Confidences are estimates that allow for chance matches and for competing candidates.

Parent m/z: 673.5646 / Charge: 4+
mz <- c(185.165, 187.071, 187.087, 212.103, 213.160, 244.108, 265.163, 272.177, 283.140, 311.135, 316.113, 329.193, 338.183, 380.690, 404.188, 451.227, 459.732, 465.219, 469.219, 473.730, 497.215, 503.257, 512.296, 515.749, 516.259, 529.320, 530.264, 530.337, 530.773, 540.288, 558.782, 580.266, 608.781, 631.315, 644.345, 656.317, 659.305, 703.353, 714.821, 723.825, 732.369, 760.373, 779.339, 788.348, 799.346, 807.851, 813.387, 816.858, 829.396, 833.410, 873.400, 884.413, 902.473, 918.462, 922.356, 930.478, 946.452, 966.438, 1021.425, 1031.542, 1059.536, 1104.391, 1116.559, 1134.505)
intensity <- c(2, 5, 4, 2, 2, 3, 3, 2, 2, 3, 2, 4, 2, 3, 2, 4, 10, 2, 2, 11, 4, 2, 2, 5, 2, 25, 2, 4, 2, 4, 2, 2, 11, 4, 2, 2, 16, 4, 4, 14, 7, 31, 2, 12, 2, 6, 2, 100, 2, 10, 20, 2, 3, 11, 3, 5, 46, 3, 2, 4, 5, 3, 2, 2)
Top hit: TARPNYGWIGEETGEEAGEDPTRR (99%)
Explained intensity: 80% | Bond coverage: 15 of 23 | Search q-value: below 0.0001 | Protein's organism: Paracoccus denitrificans | Measured neutral mass: 2690.229 Da | Residues the ladder does not order: T1-R3, P4-N5, A17-E19, P21-R24
Matched peaks:
  187.07 internal-GE
  212.10 internal-PN
  244.11 internal-GW
  265.16 y4 2+
  316.11 internal-GEE
  329.19 b3
  380.69 b7 2+
  451.23 y8 2+
  465.22 b8-NH3 2+
  473.73 b8 2+
  512.30 y4-NH3
  515.75 y9 2+
  529.32 y4
  540.29 b5
  558.78 b10 2+
  580.27 y10 2+
  608.78 y11 2+
  644.35 y5
  659.31 y12 2+
  703.35 b6
  714.82 y13-H2O 2+
  723.83 y13 2+
  760.37 b7
  779.34 y14-H2O 2+
  788.35 y14 2+
  807.85 y15-H2O 2+
  813.39 y7-NH3
  816.86 y15 2+
  873.40 y16 2+
  884.41 y8-NH3
  918.46 a8
  946.45 b8
  966.44 y17 2+
  1031.54 a9
  1059.54 b9
  1116.56 b10

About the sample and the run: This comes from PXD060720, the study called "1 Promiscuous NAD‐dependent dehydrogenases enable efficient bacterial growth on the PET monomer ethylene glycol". Sample organism: Paracoccus denitrificans SD1. Sample details: material: cells. The peptides result from digestion with trypsin. The spectra come from Orbitrap Exploris 480, and fragmentation was by HCD.